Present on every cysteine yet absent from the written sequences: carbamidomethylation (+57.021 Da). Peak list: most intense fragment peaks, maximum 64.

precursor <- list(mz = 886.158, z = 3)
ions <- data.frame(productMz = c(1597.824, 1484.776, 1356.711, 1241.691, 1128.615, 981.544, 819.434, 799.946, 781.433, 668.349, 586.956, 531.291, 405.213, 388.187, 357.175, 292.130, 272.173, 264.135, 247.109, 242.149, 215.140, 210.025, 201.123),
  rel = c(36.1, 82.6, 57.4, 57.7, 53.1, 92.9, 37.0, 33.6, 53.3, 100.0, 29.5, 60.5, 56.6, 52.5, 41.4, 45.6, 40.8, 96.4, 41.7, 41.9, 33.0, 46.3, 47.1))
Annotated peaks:
y(2): 272.17
y(5): 531.29
y(6): 668.35
y(7): 781.43
y(9): 981.54
y(10): 1128.62
y(11): 1241.69
y(12): 1356.71
y(13): 1484.78
b(2): 292.13
b(3): 405.21
b(3)-17: 388.19
a(2): 264.14
internal SL: 201.12
internal LT: 215.14
internal QL: 242.15
internal LQD: 357.18
Ranking:
1. QYLAQQLTLLQDLFSLLHTASPR: almost certain
Mods: none | Calculated mass: 2655.4384 Da | Share of listed intensity explained: 82% | Bonds covered: 11 of 22 | Source protein: E3 ubiquitin-protein ligase MYCBP2 (MYCBP2, O75592) | Organism: Homo sapiens | Observed mass: 2655.452 Da | Order taken from the database: Q1-Y2, A4-L10, S15-L16, T19-S21, P22-R23

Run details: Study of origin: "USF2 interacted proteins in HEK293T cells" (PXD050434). The analysed material came from Homo sapiens. Experimental condition: strain: HEK293T; material: cells; genotype: overexpression of GFP-USF2; treatment: GFP-Trap pull-down (bait GFP-USF2); extract: GFP-Trap eluate. Digestion protease: trypsin. Spectra were acquired by HCD fragmentation; the instrument was Orbitrap Exploris 240.